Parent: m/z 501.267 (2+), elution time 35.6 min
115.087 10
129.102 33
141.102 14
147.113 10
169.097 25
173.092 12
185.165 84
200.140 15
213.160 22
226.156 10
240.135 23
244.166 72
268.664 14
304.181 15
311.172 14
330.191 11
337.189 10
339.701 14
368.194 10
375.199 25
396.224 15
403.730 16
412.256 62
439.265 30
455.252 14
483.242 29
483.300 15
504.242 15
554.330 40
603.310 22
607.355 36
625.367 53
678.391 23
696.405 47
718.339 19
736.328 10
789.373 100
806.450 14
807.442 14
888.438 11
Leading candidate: LVADVEGGNK (high)
Mods: none | Explained intensity: 33% | Bond coverage: 7 of 9 | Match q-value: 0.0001 | Protein match: Ketol-acid reductoisomerase (NADP(+)) (ilvC, P9WKJ7) | Position in protein: 292-301 | Species: Mycobacterium tuberculosis | Order not shown by the fragments: G7-N9
Fragment ions: y8 789.373, a2 185.165, y1-H2O 129.102, y4 375.199, b2 213.160, y6 603.310, y7 718.339, y5 504.242, y9 888.438, y1 147.113

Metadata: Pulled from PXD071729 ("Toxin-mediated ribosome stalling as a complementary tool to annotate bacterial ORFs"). Derived from Mycobacterium tuberculosis H37Rv. Protein cleavage by trypsin. The mass spectrometer used for acquisition was Orbitrap Eclipse.